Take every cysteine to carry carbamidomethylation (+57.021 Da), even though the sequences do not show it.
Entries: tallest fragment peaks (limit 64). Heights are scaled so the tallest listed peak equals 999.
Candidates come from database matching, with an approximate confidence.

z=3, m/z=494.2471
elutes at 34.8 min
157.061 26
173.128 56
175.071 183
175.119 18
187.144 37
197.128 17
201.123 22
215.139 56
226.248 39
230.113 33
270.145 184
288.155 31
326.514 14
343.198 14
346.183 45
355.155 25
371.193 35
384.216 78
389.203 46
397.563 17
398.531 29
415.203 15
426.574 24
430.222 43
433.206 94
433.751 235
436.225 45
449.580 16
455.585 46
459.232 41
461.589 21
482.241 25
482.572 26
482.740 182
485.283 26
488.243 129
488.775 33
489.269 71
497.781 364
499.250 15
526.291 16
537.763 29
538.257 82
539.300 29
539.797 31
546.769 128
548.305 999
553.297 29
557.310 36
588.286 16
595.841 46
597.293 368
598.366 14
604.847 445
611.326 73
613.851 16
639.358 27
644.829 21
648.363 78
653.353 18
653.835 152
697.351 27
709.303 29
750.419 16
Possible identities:
- SSLTQVRPVS(+79.97)GGGR [99%]
Modifications: phosphorylation on S10 | Error: -0.0 ppm | Matched intensity: 87% | Cleavages seen: 9 of 13 | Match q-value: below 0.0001
Marked peaks: y1 175.119, y4 346.183, y7 709.303, y7++ 355.155, y8++ 433.206, y9++ 482.740, y10++ 546.769, y11++ 597.293, y11+++ 398.531, y12++ 653.835, y12+++ 436.225, y13++ 697.351, b2 175.071, b3 288.155, b4 389.203, y5-H3PO4 415.203, y7-H3PO4 611.326, y8-H3PO4++ 384.216, y9-H3PO4++ 433.751, y10-H3PO4++ 497.781, y10-H2O++ 537.763, y10-NH3++ 538.257, y11-H3PO4++ 548.305, y12-H3PO4++ 604.847, y12-H2O++ 644.829, y13-H3PO4++ 648.363, b2-H2O 157.061, b3-H2O 270.145, b4-H2O 371.193, b5-H2O 499.250, precursor-H3PO4+++ 461.589, precursor-H2O+++ 488.243, SL-CO internal 173.128, LT-CO internal 187.144, PV internal 197.128, SL internal 201.123, LT internal 215.139, TQ internal 230.113, LTQ internal 343.198, TQVR internal 485.283

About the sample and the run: The sample is from Arabidopsis thaliana. The sample: strain: Col-0; genotype: wild type; material: shoot; treatment: abscisic acid (ABA); dose: 50 µM; time: 90 min; extract: phosphopeptide enrichment (HAMMOC). The digest was prepared with trypsin. Peptides were fragmented with HCD and the spectra were recorded on Q Exactive.